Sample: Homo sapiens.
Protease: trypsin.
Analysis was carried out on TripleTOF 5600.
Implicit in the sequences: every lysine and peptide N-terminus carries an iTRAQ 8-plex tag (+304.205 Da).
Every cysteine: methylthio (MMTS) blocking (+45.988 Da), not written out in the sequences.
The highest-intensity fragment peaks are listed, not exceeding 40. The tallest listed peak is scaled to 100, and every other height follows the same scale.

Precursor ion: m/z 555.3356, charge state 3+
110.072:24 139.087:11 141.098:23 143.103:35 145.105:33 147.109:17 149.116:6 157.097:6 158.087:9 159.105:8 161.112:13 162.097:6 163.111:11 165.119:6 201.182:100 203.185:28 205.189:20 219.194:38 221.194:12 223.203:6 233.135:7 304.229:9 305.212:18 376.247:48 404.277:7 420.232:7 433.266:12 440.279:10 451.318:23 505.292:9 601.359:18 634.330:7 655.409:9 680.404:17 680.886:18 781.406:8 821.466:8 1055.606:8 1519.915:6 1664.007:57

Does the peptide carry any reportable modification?
Modifications to report: none.

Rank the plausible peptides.
APQHTAVGFK, probability 0.90

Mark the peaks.
110.072 -> H immonium; 305.212 -> tag ion; 376.247 -> b1+; 420.232 -> b5++; 451.318 -> y1+; 505.292 -> b7++; 601.359 -> b3+; 634.330 -> PQHTAV internal; 655.409 -> y3+; 821.466 -> b5-H2O+

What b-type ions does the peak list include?
b1, b3, b5 and b7.